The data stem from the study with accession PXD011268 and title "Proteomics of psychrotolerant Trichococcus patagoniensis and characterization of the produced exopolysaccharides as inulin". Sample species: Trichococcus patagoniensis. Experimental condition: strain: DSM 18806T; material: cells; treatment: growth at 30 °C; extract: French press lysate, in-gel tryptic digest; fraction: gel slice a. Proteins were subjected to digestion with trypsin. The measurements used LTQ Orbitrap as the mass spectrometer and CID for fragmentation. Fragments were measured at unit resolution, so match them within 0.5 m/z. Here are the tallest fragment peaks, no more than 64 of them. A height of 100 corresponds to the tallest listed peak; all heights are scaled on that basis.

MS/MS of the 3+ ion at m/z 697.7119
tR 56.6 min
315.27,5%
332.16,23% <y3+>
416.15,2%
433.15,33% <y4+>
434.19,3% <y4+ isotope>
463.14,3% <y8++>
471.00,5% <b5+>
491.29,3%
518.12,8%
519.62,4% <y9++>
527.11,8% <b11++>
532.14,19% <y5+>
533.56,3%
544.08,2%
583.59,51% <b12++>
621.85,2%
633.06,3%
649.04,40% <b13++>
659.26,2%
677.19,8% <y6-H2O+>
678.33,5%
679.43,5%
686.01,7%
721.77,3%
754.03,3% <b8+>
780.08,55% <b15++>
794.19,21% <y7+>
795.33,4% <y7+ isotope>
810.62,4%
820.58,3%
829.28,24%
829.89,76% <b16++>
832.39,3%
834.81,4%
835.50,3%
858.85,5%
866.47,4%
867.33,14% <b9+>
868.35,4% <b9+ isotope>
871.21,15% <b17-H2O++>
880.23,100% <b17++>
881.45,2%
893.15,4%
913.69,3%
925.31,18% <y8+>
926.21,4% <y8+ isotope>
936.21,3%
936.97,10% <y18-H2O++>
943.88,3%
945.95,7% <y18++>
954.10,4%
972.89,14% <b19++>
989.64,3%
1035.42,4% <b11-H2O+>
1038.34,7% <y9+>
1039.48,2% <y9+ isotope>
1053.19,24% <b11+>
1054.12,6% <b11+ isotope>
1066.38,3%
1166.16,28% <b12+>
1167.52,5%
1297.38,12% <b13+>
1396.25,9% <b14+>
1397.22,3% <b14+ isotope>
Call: ISGVNPADISVLMVYVTQGK (very strong)
Mods: none
Formula: C93H155N23O29S
Theoretical neutral mass: 2090.1082 Da
Explained intensity: 83%
Backbone bonds with an ion: 12 of 19
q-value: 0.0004
Protein match: tRNA uridine 5-carboxymethylaminomethyl modification enzyme MnmG (mnmG, A0A2T5IIG2)
Stretches of unproven order: I1-S2, G3-N5, P6-D8, S10-V11, Q18-G19